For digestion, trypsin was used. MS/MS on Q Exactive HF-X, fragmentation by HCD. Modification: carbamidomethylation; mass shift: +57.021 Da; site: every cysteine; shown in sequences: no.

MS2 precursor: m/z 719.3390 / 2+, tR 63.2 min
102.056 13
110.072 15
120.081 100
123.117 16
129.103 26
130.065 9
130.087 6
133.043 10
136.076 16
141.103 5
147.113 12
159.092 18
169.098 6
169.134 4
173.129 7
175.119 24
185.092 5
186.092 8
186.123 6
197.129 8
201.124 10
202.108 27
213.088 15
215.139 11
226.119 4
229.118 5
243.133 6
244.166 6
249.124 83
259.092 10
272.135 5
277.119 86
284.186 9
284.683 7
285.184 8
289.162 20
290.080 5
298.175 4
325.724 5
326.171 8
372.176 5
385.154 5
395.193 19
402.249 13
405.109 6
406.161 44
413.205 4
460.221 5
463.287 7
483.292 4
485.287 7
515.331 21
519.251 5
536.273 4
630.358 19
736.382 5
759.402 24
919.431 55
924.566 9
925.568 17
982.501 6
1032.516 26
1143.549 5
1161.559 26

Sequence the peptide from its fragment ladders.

With a charge of 2+, the precursor at m/z 719.3390 amounts to 1436.663 Da as a neutral molecule.

y-ion series, C-terminus onward, starting at 19.018 (water plus a proton):
y1 175.119: +156.101 = R
y2 289.162: +114.043 = N
y3 402.249: +113.087 = L/I
y4 515.331: +113.082 = L/I
y5 630.358: +115.027 = D
y6 759.402: +129.044 = E
y7 919.431: +160.029 = C(+57.02)
y8 1032.516: +113.085 = L/I
y9 1161.559: +129.043 = E
End of the y ladder to MH+: 276.11 = a gap, perhaps E + F

The b-ion series, read from the N-terminus, with a start of 1.007 (one proton):
b2 277.119: +276.112 = a gap, perhaps E + F
b3 406.161: +129.042 = E
b4 519.251: +113.090 = L/I

Together the steps give <276.112>ELCEDLLNR, with each open stretch written as its mass. Read L as L or I.

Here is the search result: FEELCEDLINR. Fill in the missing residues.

276.112: FE, 276.111 by calculation
Whole peptide: calculated 1436.661 Da, measured 1436.663.

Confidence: 99%
Matched peaks: 120.081: immonium F, 277.119: b2, 249.124: a2, 919.431: y7, 406.161: b3, 1161.559: y9, 1032.516: y8, 759.402: y6, 175.119: y1, 515.331: y4, 289.162: y2, 630.358: y5, 402.249: y3, 102.056: immonium E, 215.139: int. EL-CO, 133.043: immonium C(cam), 201.124: int. DL-CO, 259.092: int. EE, 405.109: int. CED, 243.133: int. EL, 229.118: int. DL, 1143.549: y9-H2O, 272.135: y2-NH3, 460.221: y7^2, 290.080: int. CE, 519.251: b4, 372.176: int. EEL